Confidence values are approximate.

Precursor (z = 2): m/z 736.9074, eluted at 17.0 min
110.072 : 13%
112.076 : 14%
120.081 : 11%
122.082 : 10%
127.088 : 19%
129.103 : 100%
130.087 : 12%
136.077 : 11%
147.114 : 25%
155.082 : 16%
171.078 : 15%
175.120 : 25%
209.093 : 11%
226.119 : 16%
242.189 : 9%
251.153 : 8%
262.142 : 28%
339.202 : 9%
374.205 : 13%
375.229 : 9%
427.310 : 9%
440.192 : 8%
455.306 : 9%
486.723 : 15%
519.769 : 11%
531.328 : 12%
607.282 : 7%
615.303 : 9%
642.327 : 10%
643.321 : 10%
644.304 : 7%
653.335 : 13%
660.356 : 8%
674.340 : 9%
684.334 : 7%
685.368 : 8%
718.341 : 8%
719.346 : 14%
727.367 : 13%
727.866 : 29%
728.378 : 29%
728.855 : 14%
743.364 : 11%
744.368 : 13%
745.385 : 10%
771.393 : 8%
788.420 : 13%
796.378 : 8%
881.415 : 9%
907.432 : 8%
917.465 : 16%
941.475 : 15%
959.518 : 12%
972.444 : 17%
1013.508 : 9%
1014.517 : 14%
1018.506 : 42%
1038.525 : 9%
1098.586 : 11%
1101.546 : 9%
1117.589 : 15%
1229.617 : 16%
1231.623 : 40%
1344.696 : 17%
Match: KLNVTEQEK[Formyl]IDK
ID confidence: 85%
Modified residues: formylation on K9
Monoisotopic mass: 1471.7882 Da
Intensity explained: 43%
Bonds covered: 10 of 11
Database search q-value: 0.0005
Neutral mass: 1471.800 Da
Explained peaks:
y1-H2O: 129.103
y8: 1018.506
y10: 1231.623
parent-NH3++: 728.378
y2: 262.142
y1: 147.114
y11: 1344.696
y7: 917.465
y9: 1117.589
y6: 788.420
y1-NH3: 130.087
b9: 1098.586
y5-NH3: 643.321
y3: 375.229
b4: 455.306
b3-NH3: 339.202
b2: 242.189
y5: 660.356
y6-NH3: 771.393

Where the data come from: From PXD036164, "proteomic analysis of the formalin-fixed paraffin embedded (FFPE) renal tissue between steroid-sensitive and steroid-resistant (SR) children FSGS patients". Organism(s): Homo sapiens. Digested with trypsin. Instrument and fragmentation method: Q Exactive HF, HCD.